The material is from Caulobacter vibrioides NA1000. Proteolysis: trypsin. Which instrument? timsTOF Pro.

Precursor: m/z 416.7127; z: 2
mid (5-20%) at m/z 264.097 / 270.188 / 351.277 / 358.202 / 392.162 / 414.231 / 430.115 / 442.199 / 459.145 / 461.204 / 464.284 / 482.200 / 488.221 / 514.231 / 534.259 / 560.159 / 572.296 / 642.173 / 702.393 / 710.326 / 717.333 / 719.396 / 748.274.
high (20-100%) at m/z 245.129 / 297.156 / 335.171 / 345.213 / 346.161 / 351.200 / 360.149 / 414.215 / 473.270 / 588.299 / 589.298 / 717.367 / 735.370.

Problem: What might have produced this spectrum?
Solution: PFDGAPTK (95%)

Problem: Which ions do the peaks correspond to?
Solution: b2 at 245.13, y3 at 345.21, b3 at 360.15, y5 at 473.27, b5 at 488.22, y6 at 588.30, y7-H2O at 717.37, y7 at 735.37

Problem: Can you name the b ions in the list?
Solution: b2, b3 and b5.

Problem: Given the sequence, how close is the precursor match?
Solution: The computed m/z is 416.7136; the error is therefore -2.2 ppm.